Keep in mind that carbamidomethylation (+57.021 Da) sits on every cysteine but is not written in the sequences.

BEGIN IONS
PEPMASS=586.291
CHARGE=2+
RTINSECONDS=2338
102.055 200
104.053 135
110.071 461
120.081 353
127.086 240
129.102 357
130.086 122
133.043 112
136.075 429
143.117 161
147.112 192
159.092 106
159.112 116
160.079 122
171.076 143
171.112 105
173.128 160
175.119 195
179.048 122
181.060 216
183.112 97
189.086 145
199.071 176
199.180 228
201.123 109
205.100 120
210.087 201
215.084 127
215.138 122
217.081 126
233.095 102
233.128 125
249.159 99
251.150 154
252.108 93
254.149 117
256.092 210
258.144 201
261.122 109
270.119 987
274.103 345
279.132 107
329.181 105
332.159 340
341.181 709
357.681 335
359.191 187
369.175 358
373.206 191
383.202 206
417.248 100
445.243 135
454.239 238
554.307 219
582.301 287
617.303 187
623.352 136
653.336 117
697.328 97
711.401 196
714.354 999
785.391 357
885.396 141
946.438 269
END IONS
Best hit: ESGLAPYALHN
Confidence: 0.99
Modified residues: none
Calculated mass: 1170.5669 Da
Matched intensity: 55%
Bonds covered: 8 of 10
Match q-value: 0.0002
Protein: Uncharacterized protein LOC116288480 isoform X1 (LOC116288480, A0A6P8H6L8)
Order not fixed by the main ion series: E1-S2, H10-N11
What each peak is:
a1 102.055
imm. H 110.071
imm. Y 136.075
internal GL-CO 143.117
internal GL 171.112
a2 189.086
b2-H2O 199.071
b2 217.081
internal PY-CO 233.128
internal LH 251.150
y2-H2O 252.108
b3-H2O 256.092
internal SGL 258.144
internal PY 261.122
y2 270.119
b3 274.103
internal SGLA 329.181
internal APY 332.159
y6++ 357.681
b4-H2O 369.175
y3 383.202
internal LAPY 445.243
y4 454.239
internal PYALH 582.301
y5 617.303
y6-NH3 697.328
y6 714.354
y7 785.391

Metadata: The material is from Actinia fragacea. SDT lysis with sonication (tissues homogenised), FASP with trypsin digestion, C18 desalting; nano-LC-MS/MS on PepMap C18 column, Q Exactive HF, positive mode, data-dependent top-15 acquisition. The proteins were cleaved with trypsin. The experiment used Q Exactive HF as its mass spectrometer.